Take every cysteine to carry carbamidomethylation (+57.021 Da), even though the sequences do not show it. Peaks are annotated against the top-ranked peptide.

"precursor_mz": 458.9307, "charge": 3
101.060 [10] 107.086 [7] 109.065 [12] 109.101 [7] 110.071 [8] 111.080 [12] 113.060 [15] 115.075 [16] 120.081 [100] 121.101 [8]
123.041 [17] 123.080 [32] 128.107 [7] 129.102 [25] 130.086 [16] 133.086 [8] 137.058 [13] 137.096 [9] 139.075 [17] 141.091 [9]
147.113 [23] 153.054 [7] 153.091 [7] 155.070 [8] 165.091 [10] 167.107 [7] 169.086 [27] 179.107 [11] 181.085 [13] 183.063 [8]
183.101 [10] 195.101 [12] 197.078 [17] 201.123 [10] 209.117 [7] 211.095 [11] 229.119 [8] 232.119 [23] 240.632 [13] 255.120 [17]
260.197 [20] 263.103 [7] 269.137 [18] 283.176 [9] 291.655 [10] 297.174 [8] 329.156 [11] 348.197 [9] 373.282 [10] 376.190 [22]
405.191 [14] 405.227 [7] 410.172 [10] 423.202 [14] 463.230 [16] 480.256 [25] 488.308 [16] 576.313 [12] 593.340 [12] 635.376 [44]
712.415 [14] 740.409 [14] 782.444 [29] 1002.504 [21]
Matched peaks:
- 147.113: y1+ +K
- 260.197: y2+ +L
- 373.282: y3+ +I
- 488.308: y4+ +D
- 635.376: y5+ +F
- 782.444: y6+ +F
- 480.256: b4+
- 240.632: b4++
- 593.340: b5+ +L
- 297.174: b5++
- 740.409: b6+ +F
- 1002.504: b8+ +FD
- 129.102: y1-H2O+
- 130.086: y1-NH3+
- 463.230: b4-NH3+
- 232.119: b4-NH3++
- 576.313: b5-NH3+
- 712.415: a6+
- 201.123: DL-CO internal
- 229.119: DL internal
- 263.103: FD internal
- 376.190: DLF internal
- 410.172: FFD internal
- 110.071: immonium H
- 120.081: immonium F
Interpretation: KVHDLFFDILK (secure)
Mods: none
Mass error: -0.3 ppm
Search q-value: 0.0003
Residues the ladder does not order: K1-D4

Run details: The sample under study is from Nicotiana benthamiana. The sample: material: leaf nuclear fractions and isolated Cajal bodies; extract: fluorescence-activated sorted nuclei and particles, crosslink reversed; method: label-free, Orbitrap Exploris 480, top20 HCD; pooled peak list. Proteins were cut into peptides with trypsin. Fragments with a clear isotope pattern were recalculated as singly charged ions.